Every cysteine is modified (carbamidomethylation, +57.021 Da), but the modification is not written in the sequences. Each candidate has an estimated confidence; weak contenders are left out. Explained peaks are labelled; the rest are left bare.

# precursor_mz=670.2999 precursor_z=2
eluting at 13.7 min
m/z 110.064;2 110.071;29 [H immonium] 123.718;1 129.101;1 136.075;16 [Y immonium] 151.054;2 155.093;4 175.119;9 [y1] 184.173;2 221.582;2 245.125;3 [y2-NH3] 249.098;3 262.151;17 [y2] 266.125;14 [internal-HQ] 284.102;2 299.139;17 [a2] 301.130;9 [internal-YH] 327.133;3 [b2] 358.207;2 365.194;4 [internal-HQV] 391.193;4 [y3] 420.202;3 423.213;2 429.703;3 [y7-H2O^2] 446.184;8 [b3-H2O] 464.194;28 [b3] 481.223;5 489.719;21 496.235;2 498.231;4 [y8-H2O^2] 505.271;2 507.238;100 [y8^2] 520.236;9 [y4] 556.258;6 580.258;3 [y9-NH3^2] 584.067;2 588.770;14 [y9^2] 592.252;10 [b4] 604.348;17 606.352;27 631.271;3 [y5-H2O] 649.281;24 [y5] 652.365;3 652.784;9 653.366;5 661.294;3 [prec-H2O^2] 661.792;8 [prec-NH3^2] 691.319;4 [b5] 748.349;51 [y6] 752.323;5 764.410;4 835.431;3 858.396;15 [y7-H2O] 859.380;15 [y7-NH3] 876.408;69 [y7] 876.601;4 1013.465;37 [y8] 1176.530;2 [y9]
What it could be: {"YYHQVEEESR": 0.99}
PTMs: none | Molecular formula: C58H82N16O21 | Theoretical neutral mass: 1338.5840 Da | Precursor error: +0.9 ppm | Explained intensity: 79% | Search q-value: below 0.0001 | Protein's organism: Toxoplasma gondii | Stretches of unproven order: none

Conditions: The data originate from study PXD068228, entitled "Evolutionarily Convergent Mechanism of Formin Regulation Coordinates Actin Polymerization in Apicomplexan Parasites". The origin of the sample is Toxoplasma gondii ME49. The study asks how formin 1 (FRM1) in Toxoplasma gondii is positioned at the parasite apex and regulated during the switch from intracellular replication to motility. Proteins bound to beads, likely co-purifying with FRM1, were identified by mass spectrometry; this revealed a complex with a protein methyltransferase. Experimental condition: strain: ME49; extract: in-gel tryptic digest. The protein sample was treated with trypsin for digestion. The instrument in this experiment was Orbitrap Eclipse.